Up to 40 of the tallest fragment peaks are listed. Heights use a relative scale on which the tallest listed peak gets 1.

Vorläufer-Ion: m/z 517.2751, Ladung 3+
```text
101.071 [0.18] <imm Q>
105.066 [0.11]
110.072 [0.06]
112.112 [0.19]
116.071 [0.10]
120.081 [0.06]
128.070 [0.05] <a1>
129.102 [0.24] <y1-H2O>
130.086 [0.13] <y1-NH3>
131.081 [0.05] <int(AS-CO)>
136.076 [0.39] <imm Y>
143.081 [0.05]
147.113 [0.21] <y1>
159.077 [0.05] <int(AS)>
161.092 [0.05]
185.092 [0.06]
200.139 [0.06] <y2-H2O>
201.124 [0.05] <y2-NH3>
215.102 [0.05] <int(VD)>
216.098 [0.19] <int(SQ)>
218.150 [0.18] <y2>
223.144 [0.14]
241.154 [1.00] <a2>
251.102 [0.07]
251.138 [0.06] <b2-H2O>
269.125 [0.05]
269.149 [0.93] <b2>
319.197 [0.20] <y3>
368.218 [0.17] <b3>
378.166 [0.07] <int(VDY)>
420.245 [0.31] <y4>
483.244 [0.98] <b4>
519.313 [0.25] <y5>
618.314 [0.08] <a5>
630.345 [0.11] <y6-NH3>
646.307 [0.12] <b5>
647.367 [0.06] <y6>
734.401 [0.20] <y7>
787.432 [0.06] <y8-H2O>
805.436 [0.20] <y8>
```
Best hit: (+26.02)-EIVDYVASQVTTAK (90%)
Error: -0.0 ppm
Matched intensity: 88%
Cleavages seen: 12 of 13

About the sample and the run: The protease here was trypsin. How were the spectra acquired? On Q Exactive, using HCD.